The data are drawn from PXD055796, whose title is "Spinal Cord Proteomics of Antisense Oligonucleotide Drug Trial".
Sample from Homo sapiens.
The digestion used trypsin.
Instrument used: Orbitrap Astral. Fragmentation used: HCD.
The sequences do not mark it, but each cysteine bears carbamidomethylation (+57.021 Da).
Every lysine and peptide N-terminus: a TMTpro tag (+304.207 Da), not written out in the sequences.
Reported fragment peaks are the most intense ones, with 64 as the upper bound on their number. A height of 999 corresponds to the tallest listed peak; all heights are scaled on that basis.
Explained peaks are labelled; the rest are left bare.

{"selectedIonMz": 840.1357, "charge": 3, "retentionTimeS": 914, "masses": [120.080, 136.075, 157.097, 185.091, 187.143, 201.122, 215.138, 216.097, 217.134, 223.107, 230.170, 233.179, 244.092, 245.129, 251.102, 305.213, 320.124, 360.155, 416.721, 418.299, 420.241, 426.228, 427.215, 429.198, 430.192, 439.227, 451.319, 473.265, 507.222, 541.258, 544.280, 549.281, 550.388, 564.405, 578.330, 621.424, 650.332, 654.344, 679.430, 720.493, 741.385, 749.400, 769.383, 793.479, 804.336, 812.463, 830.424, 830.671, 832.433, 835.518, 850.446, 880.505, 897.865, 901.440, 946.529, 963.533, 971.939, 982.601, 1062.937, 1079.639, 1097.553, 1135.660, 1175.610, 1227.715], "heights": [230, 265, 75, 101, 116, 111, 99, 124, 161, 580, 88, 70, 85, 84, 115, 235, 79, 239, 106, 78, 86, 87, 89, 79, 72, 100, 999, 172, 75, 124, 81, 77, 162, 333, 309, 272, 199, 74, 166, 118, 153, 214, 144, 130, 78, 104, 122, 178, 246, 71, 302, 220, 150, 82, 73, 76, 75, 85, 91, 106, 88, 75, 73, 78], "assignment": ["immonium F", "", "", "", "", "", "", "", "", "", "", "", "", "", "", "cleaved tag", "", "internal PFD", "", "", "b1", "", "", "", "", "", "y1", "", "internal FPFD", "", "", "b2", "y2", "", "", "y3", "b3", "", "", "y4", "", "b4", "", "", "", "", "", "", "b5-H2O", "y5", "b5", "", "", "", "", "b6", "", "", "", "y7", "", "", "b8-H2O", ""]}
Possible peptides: {"DETVTIETVFPFDVAVK": "secure, 99%"}
PTMs: only the fixed ones; Monoisotopic mass: 2517.3864 Da; Matched intensity: 39%; From protein: Trafficking protein particle complex subunit 11 (TRAPPC11, Q7Z392); Observed mass: 2517.385 Da; Order not fixed by the main ion series: E7-F10, P11-F12